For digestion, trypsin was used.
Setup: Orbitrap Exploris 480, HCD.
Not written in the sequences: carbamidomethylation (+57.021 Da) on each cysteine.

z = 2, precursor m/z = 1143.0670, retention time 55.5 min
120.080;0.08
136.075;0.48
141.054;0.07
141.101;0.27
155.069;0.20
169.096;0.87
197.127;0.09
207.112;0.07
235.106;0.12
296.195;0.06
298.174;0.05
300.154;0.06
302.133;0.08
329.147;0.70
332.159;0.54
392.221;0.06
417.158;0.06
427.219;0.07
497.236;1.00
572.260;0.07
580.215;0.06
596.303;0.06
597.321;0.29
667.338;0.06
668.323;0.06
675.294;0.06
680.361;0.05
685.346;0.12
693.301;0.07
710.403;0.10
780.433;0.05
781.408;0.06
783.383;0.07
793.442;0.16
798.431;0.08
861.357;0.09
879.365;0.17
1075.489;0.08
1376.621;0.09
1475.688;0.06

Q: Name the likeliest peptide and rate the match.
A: TAEDYLGEPVTEAVITVPAYF
Confidence: 99%
Not ruled out: none found

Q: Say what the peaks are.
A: y4 (497.236), int PA (169.096), y2 (329.147), int PAY (332.159), Imm-Y (136.075), int PVTEAV (597.321), int PA-CO (141.101), b8 (879.365), int AY (235.106), b8-H2O (861.357), b13 (1376.621), int PV (197.127), b10 (1075.489), b3 (302.133), Imm-F (120.080), b6 (693.301), int AY-CO (207.112), b6-H2O (675.294), b4 (417.158), int LGE (300.154), b5 (580.215), b14 (1475.688), y5 (596.303), int PVT (298.174)